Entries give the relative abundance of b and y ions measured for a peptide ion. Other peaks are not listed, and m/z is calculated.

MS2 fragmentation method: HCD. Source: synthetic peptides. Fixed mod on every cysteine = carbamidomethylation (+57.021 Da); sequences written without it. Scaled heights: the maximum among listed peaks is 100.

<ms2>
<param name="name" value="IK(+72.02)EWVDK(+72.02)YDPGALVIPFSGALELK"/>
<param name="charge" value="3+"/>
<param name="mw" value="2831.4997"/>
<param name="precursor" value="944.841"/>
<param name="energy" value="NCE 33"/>
<moz>961.535 1074.619 314.207 1321.631 443.250 481.271 1173.688 1206.604 717.414 1043.541 1286.772 728.398 260.197 147.113 661.319 629.329 864.483 630.382 502.324 843.425 738.356 1511.883 315.168 709.846 773.875 1546.742 936.493 1195.636 537.813</moz>
<height>100.0 32.3 21.5 19.2 17.2 16.4 15.3 12.6 12.2 11.6 10.2 9.5 9.4 8.4 8.0 7.5 7.1 6.5 6.5 6.3 6.1 4.8 4.8 4.5 4.4 4.2 3.7 3.7 2.8</height>
<assignment>"y9" "y10" "b2" "b9" "b3" "y9^2" "y11" "b8" "y7" "b7" "y12" "b5" "y2" "y1" "b9^2" "b4" "y8" "y6" "y4" "b6" "b11^2" "y15" "b4^2" "b10^2" "b12^2" "b12" "b15^2" "y21^2" "y10^2"</assignment>
</ms2>

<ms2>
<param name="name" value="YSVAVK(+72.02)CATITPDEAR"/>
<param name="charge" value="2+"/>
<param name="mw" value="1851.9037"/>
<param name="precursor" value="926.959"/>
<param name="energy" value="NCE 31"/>
<moz>688.326 587.278 902.458 973.495 421.208 801.410 375.199 246.156 175.119 350.171 251.103 520.277 490.226 720.393 1333.642 839.903 880.423</moz>
<height>100.0 74.4 58.2 52.6 45.3 36.0 35.2 30.4 28.7 28.6 17.1 9.9 5.9 3.9 1.6 0.7 0.2</height>
<assignment>"y6" "y5" "y8" "y9" "b4" "y7" "y3" "y2" "y1" "b3" "b2" "b5" "y4" "b6" "y11" "b15^2" "b7"</assignment>
</ms2>

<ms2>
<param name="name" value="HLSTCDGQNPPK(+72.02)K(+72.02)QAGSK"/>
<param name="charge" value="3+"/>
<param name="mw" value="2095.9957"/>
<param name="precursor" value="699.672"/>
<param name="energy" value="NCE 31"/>
<moz>542.803 1084.600 987.547 494.277 771.309 251.150 147.113 880.418 490.262 690.378 362.203 338.182 439.230 291.166 234.145 1198.643 386.158 692.365 903.926 507.209</moz>
<height>100.0 24.1 21.5 19.7 16.1 15.4 10.7 9.2 7.1 6.3 6.0 6.0 5.9 4.8 3.0 2.6 1.2 1.0 0.7 0.7</height>
<assignment>"y9^2" "y9" "y8" "y8^2" "b7" "b2" "y1" "y15^2" "y5" "y6" "y4" "b3" "b4" "y3" "y2" "y10" "b7^2" "y12^2" "b15^2" "b9^2"</assignment>
</ms2>

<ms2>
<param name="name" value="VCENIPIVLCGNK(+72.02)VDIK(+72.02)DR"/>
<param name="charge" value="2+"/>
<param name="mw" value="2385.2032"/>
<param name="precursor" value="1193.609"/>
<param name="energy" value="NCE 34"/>
<moz>175.119 603.346 290.146 1188.622 718.373 490.262 817.441</moz>
<height>100.0 94.2 51.3 47.0 43.0 31.9 31.9</height>
<assignment>"y1" "y4" "y2" "y9" "y5" "y3" "y6"</assignment>
</ms2>

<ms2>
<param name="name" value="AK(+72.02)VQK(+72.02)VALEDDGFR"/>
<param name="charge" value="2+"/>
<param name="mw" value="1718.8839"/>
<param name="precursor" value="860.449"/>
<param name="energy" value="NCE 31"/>
<moz>272.160 922.427 1021.495 379.209 371.229 1349.670 1221.611 851.389 738.305 494.236 1448.738 175.119 609.263 699.404 499.287 773.393 798.472 869.509 426.198 724.873 982.593 322.187 1226.663</moz>
<height>100.0 73.4 44.6 41.1 31.6 29.9 25.0 24.6 21.8 19.5 17.4 16.9 14.6 12.8 12.3 4.3 3.2 2.1 1.3 1.2 1.0 0.2 0.2</height>
<assignment>"b2" "y8" "y9" "y3" "b3" "y11" "y10" "y7" "y6" "y4" "y12" "y1" "y5" "b5" "b4" "b13^2" "b6" "b7" "y7^2" "y12^2" "b8" "y2" "b10"</assignment>
</ms2>

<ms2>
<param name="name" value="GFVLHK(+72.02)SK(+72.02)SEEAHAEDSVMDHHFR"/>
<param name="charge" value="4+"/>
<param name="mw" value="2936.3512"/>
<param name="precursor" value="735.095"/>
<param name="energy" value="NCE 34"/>
<moz>596.305 842.373 298.656 459.246 304.166 205.097 711.332 175.119 322.187 841.044 672.294 1343.580 955.450 1028.473 998.966 948.900 740.823 754.425 554.309 1272.543 494.218 1092.474 841.457 514.740 795.357 1457.727 776.341 421.690 797.897 840.863 729.367 1171.534 1192.532 1143.500 878.738 941.441 230.127 833.415 1386.690 572.254 905.384 517.897 636.775 1041.573 356.170 1048.958 1257.647 728.652 521.290 911.761 1480.639 699.641 897.936 1128.605 417.250</moz>
<height>100.0 82.3 81.6 74.8 72.2 67.1 58.3 54.7 48.5 44.3 42.7 38.7 33.2 32.6 32.3 29.6 28.5 28.2 28.1 27.9 26.3 25.7 21.4 21.2 19.6 18.6 18.2 17.4 17.0 15.4 15.2 14.3 14.3 13.9 13.2 12.4 12.3 12.1 12.0 10.9 10.9 10.6 10.1 9.6 9.6 9.4 8.6 7.9 7.7 6.7 6.5 6.0 5.6 5.4 4.8</height>
<assignment>"y4" "y6" "y4^2" "y3" "b3" "b2" "y5" "y1" "y2" "y20^3" "y11^2" "y11" "b16^2" "y8" "b17^2" "y16^2" "y12^2" "b6" "b5" "y10" "y12^3" "y18^2" "b7" "y8^2" "y19^3" "b12" "y13^2" "y6^2" "b13^2" "y14^2" "b12^2" "b20^2" "y19^2" "y9" "y21^3" "y7" "y3^2" "b14^2" "b11" "y9^2" "y15^2" "y13^3" "y10^2" "b8" "y5^2" "y17^2" "b10" "y18^3" "b8^2" "y22^3" "y12" "y17^3" "b15^2" "b9" "b4"</assignment>
</ms2>

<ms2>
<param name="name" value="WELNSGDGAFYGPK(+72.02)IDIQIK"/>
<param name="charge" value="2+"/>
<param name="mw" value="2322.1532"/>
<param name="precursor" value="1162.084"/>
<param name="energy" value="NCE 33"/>
<moz>316.129 1083.641 429.213 147.113 1026.619 501.340 616.366 260.197 388.255 1246.704 729.451</moz>
<height>100.0 32.6 32.1 22.2 20.2 19.3 19.1 17.9 13.1 12.1 11.9</height>
<assignment>"b2" "y9" "b3" "y1" "y8" "y4" "y5" "y2" "y3" "y10" "y6"</assignment>
</ms2>

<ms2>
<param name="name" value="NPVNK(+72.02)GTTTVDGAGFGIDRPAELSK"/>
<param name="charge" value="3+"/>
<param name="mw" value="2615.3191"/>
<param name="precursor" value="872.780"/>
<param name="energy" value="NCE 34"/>
<moz>311.171 1417.743 996.505 1289.685 147.113 234.145 1085.595 709.375 212.103 1532.770 800.462 1232.663 347.229 1096.563 1153.585 425.214 766.889 644.361 915.489 1631.839 645.346 625.330 917.471 616.835 1360.722 1199.590 682.352 1028.573 866.947 400.735 816.423</moz>
<height>100.0 79.0 71.4 68.3 58.9 49.7 49.7 46.8 44.8 44.4 35.4 34.0 30.1 28.7 27.4 24.3 22.5 18.7 18.7 18.1 18.0 16.9 16.8 13.4 13.1 13.0 11.9 11.9 11.9 11.2 10.3</height>
<assignment>"b3" "y14" "y20^2" "y12" "y1" "y2" "y10" "y14^2" "b2" "y15" "y7" "y11" "y3" "y21^2" "y22^2" "b4" "y15^2" "y6" "y8" "y16" "y12^2" "b5" "y18^2" "y11^2" "y13" "b11" "b6" "y9" "y17^2" "y7^2" "y16^2"</assignment>
</ms2>

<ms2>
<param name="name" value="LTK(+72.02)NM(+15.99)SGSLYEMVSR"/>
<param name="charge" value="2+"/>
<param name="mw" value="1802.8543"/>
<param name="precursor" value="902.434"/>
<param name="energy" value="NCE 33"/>
<moz>1128.535 1041.503 784.366 1389.614 492.260 262.151 897.450 621.302 984.482 1275.571 361.219 175.119 415.255 529.298 695.310 1589.730 215.139 795.369 676.333 763.365 638.289 907.419</moz>
<height>100.0 73.9 53.4 42.4 35.9 35.7 34.2 33.6 28.1 26.6 22.6 20.3 7.8 7.8 7.6 5.6 5.3 5.1 4.1 2.2 1.5 1.3</height>
<assignment>"y10" "y9" "y6" "y12" "y4" "y2" "y7" "y5" "y8" "y11" "y3" "y1" "b3" "b4" "y12^2" "y13" "b2" "y13^2" "b5" "b6" "y11^2" "b8"</assignment>
</ms2>

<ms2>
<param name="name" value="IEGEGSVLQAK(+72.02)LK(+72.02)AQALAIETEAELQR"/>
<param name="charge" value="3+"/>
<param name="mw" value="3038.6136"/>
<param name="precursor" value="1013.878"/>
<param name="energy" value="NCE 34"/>
<moz>975.474 1159.595 1088.558 846.432 1272.679 616.341 175.119 1343.717 416.262 745.384 243.134 545.304 1184.616 303.178 672.320 1542.812 300.155 1297.700 1471.775 429.198 785.404 984.500 884.478</moz>
<height>100.0 83.7 76.7 56.6 51.9 41.5 35.1 28.9 26.6 23.1 20.4 20.3 18.7 17.7 17.2 16.2 15.1 14.3 13.0 10.2 7.9 6.7 6.1</height>
<assignment>"y8" "y10" "y9" "y7" "y11" "y5" "y1" "y12" "y3" "y6" "b2" "y4" "b11" "y2" "b7" "y14" "b3" "b12" "y13" "b4" "b8" "b10" "b16^2"</assignment>
</ms2>

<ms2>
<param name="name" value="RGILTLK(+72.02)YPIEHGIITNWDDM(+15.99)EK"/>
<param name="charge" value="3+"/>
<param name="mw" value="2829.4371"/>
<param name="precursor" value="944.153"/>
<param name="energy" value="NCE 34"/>
<moz>1356.789 1017.609 854.546 889.022 1204.634 1227.746 996.568 538.218 423.191 1147.121 147.113 737.835 276.155 654.430 1054.415 427.777 557.835 653.245 939.546 509.308 907.425 1089.607 953.367 839.324 1474.663 541.346 440.298 1603.706 802.357 1278.152 327.214 614.377 1342.673 1813.843 1114.662 678.898 858.898 271.176 214.130</moz>
<height>100.0 88.9 50.7 43.7 29.9 29.7 27.1 26.7 24.8 23.7 22.9 20.1 19.2 16.5 15.9 15.0 9.3 8.8 8.7 8.3 7.7 7.6 7.4 7.1 6.7 6.6 4.1 3.4 3.2 2.7 2.3 2.3 1.9 1.7 1.5 1.0 0.9 0.9 0.7</height>
<assignment>"b11" "b8" "b7" "b15^2" "b20^2" "b10" "b17^2" "y4" "y3" "b19^2" "y1" "y12^2" "y2" "b6" "y8" "b7^2" "b9^2" "y5" "b16^2" "b8^2" "y15^2" "b18^2" "y7" "y6" "y12" "b5" "b4" "y13" "y13^2" "b21^2" "b3" "b10^2" "b22^2" "y15" "b9" "b11^2" "y14^2" "b5^2" "b2"</assignment>
</ms2>

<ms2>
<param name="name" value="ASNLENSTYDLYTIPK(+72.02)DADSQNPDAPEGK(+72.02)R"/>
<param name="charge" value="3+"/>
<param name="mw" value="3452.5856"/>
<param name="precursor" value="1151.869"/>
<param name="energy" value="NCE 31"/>
<moz>934.935 658.352 941.469 729.389 175.119 1183.570 432.257 1095.459 1055.512 1868.862 515.246 1208.543 1270.602 844.416 386.203 471.238 159.076 991.477 941.957 716.321 1385.629 980.432 1571.693 528.259 1305.596 1123.532 273.119 1371.606 1534.702 561.299 1981.946</moz>
<height>100.0 64.8 35.5 33.7 26.4 16.3 14.5 10.7 10.6 9.3 8.5 6.4 6.3 6.2 5.2 5.2 5.1 4.6 4.2 3.6 3.1 2.5 2.4 2.3 2.2 2.0 1.8 1.8 1.6 0.7 0.5</height>
<assignment>"y16^2" "y5" "y8" "y6" "y1" "y10" "y3" "b10" "y9" "y16" "b5" "b11" "y11" "y7" "b4" "y8^2" "b2" "y17^2" "b16^2" "b7" "y12" "b9" "y14" "y9^2" "b23^2" "y19^2" "b3" "b12" "y26^2" "y4" "y17"</assignment>
</ms2>